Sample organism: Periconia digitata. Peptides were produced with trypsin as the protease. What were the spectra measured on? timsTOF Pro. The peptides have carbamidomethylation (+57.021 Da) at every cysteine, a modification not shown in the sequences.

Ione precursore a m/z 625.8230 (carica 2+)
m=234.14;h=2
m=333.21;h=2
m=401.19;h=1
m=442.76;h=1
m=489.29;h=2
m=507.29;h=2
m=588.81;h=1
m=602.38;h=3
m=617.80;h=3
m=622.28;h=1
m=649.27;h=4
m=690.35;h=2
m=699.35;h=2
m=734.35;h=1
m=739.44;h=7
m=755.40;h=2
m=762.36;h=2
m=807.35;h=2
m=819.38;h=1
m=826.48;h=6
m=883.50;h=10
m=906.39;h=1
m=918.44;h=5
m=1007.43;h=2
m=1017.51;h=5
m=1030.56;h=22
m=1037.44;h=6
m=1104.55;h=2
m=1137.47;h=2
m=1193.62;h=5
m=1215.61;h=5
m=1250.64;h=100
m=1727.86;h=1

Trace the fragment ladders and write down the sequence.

The precursor at m/z 625.8230 with charge 2+ has a neutral mass of 1249.631 Da.

The y series is read from the C-terminus and starts from water plus a proton (19.018):
y2 234.14: +215.12 = a gap, perhaps K + S
y3 333.21: +99.07 = V
y? 602.38: +269.17 = a gap, perhaps L/I + R
y? 739.44: +137.06 = H
y? 826.48: +87.04 = S
y? 883.50: +57.02 = G
y? 1030.56: +147.06 = F
y? 1193.62: +163.06 = Y
What remains between the final y ion and the whole peptide (MH+)? 57.02 = G

b ladder (N-terminus first), start = proton (1.007):
b? 649.27: +648.26 = a gap (residues unknown)
b? 762.36: +113.09 = L/I
b? 819.38: +57.02 = G
b? 918.44: +99.06 = V
b? 1017.51: +99.07 = V
b? 1104.55: +87.04 = S
The whole peptide (MH+ - H2O) lies 128.08 above the last b ion, matching K

matched_peptide = GYFGSHLGVVSK; calculated_mass = 1249.646 Da. These steps cannot tell L from I.

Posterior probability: 99%
Annotation: {"1250.64": "p", "1030.56": "y10", "883.50": "y9", "739.44": "y7", "826.48": "y8", "918.44": "b9", "1017.51": "b10", "1193.62": "y11", "649.27": "b6", "602.38": "y6", "762.36": "b7", "1104.55": "b11", "234.14": "y2", "333.21": "y3", "819.38": "b8", "588.81": "y11-NH3++", "734.35": "a7", "401.19": "b8-H2O++"}